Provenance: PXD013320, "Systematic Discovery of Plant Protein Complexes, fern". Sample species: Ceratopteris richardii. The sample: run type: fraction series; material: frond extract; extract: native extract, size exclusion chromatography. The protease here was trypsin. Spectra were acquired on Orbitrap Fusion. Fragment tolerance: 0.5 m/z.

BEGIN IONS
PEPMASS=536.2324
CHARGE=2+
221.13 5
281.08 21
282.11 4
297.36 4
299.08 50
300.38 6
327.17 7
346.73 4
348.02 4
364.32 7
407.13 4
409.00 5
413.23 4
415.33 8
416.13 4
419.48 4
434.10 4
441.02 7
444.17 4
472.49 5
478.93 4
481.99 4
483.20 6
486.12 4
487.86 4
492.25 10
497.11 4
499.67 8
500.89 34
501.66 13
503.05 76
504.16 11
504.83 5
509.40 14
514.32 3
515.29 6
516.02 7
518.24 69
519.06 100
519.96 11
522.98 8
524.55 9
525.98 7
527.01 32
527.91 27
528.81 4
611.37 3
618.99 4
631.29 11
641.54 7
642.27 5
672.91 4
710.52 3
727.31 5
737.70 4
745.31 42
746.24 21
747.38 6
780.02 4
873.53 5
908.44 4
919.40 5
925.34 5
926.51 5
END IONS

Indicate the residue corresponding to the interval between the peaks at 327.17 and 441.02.
A residue mass of 114.04, that of asparagine (N), matches the observed gap of 113.85.

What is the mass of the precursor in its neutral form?
A neutral mass of 1070.450 Da follows from (m/z − 1.00728) × 2.

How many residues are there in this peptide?
8 residues in total.

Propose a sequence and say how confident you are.
1) YYNSEMHK (98%)

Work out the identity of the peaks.
299.08 = a2 | 327.17 = b2 | 413.23 = a3 | 415.33 = y3 | 441.02 = b3 | 527.01 = parent-H2O^2 | 631.29 = y5 | 727.31 = y6-H2O | 745.31 = y6 | 746.24 = y6 M+1 | 925.34 = b7